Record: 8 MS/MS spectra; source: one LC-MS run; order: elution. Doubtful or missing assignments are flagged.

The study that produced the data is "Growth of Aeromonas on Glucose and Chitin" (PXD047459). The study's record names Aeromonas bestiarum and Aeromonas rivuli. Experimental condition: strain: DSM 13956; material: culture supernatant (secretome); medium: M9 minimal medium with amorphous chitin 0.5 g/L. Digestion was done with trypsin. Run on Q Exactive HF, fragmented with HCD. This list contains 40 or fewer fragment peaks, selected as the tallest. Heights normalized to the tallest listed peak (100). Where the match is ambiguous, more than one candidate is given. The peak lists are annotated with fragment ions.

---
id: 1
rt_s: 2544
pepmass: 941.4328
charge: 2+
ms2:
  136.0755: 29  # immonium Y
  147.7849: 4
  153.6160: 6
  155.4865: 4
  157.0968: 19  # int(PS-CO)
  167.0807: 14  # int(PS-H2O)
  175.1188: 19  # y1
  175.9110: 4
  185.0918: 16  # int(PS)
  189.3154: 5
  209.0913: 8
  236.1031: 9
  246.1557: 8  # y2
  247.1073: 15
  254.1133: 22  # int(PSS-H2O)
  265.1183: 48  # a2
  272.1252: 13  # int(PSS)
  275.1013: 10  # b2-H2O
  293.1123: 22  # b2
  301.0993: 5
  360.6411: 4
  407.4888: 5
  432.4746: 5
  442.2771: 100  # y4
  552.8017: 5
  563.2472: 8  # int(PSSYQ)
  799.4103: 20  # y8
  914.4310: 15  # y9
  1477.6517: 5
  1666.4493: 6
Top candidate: EYLPSSYQN(+0.98)GANDPVAR, 0.75

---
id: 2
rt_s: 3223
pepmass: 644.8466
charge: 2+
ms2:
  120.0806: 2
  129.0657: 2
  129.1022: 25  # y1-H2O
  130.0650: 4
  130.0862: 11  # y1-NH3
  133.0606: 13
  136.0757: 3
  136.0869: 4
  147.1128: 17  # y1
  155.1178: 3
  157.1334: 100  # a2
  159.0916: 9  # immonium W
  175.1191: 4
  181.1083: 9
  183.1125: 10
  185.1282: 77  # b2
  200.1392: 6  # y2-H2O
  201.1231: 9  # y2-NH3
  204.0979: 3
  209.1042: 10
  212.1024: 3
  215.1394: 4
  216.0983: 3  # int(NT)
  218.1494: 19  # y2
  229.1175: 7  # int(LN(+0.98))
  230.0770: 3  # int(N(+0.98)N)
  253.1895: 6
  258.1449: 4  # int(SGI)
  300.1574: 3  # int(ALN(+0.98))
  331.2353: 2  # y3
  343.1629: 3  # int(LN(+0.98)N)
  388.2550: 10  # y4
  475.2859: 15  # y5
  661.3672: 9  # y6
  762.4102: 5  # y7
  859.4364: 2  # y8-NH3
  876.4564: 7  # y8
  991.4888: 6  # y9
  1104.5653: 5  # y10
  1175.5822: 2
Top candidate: IALN(+0.98)NTWSGIAK, 0.98
Mass error: -2.8 ppm

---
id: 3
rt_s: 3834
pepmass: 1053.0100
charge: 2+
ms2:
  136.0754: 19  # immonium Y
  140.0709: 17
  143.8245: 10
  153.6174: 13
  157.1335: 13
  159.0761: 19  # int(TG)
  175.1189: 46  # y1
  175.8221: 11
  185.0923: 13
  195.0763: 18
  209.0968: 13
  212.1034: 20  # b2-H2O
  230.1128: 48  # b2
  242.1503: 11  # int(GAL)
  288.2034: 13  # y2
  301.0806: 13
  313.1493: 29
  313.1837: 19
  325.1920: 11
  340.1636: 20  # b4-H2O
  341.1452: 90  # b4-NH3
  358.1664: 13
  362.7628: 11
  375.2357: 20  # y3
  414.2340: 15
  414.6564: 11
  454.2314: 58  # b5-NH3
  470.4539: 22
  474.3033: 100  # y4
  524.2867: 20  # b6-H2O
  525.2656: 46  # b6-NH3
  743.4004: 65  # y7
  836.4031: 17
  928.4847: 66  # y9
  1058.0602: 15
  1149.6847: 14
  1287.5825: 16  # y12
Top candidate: QTGALALYDEN(+0.98)GQPGDVSLR, 0.90
Mass error: -0.9 ppm

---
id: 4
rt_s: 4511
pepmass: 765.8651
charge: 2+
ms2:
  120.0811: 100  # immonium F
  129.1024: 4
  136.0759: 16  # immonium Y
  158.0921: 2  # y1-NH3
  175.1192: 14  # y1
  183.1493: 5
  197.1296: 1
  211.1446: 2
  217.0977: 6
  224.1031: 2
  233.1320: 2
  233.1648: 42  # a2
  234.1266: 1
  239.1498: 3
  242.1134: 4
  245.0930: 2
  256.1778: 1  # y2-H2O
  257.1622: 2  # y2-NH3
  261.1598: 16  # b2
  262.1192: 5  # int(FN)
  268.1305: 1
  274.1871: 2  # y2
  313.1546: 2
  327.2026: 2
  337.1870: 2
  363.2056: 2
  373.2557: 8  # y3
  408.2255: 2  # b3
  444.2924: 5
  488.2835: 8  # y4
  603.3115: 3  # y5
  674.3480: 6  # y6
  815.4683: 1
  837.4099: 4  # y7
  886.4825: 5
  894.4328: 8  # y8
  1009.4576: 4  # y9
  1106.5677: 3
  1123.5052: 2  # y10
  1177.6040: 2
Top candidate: FLFNN(+0.98)GYADDVVR, 0.98
Mass error: +0.4 ppm

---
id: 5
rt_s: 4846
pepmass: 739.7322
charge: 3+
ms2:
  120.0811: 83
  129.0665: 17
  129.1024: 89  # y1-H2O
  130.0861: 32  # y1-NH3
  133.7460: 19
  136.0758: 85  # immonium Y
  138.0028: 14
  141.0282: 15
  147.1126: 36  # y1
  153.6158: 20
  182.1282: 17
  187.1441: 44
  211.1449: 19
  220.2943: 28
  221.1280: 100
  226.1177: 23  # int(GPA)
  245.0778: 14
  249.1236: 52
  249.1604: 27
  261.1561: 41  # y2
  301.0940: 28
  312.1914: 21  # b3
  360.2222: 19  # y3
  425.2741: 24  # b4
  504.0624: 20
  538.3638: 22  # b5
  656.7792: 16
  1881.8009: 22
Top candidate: TPLIISGPAEDSSALYIQVNK selected as M+1, 0.90

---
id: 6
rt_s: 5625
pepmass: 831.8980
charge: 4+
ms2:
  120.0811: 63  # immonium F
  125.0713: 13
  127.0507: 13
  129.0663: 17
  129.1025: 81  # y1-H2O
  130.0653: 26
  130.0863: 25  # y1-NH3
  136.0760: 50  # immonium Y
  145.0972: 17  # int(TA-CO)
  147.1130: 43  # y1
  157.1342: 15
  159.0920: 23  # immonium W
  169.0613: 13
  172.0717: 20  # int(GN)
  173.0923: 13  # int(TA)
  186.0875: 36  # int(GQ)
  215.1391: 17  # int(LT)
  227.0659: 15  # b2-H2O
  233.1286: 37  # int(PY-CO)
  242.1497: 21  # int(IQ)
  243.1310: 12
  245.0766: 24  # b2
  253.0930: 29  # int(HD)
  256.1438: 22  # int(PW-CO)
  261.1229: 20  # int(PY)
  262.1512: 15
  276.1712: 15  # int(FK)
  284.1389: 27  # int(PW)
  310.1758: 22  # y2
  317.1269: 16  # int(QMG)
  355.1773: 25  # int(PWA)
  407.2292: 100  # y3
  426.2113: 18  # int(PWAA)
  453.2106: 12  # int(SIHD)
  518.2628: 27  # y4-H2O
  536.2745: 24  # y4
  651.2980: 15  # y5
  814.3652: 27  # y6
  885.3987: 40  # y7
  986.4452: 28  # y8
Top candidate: EDFKVSIHDPWAAIQMGQGNLTAYDEPYK selected as M+1, 0.85

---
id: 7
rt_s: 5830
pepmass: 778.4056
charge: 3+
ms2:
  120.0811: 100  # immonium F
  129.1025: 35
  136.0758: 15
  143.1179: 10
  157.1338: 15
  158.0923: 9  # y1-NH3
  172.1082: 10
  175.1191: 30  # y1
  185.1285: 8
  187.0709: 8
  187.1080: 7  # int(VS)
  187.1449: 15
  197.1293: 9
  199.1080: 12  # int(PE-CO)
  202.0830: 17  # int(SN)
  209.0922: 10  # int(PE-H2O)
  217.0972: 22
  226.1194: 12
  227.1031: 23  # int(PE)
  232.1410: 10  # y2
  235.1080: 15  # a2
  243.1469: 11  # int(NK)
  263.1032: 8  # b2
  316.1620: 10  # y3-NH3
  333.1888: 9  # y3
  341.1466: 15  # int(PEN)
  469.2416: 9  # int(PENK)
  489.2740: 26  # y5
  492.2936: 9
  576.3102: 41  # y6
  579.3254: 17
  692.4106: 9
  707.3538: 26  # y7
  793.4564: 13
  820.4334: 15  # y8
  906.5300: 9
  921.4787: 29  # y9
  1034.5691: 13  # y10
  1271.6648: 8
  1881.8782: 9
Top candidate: FDPENKPGVSNLLTLMSGVTGR selected as M+1, 0.90

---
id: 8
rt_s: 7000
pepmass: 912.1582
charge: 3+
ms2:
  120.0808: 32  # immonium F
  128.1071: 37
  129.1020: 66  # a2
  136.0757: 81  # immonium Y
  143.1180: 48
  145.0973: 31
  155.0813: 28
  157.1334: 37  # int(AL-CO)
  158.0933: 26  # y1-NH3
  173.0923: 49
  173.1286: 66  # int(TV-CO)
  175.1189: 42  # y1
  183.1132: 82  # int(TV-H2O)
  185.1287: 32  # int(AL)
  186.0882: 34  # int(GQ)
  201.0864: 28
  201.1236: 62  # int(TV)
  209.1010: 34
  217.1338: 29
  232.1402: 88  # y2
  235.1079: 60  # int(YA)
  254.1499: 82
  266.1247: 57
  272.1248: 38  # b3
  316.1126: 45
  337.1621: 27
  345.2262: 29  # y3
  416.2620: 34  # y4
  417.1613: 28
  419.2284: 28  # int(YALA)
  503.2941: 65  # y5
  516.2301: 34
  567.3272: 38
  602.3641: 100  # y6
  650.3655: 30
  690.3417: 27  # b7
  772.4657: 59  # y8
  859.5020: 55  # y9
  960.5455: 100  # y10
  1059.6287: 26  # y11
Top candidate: VGDYALAIGNPFGLGQTVTSGIVSALGR selected as M+1, 0.90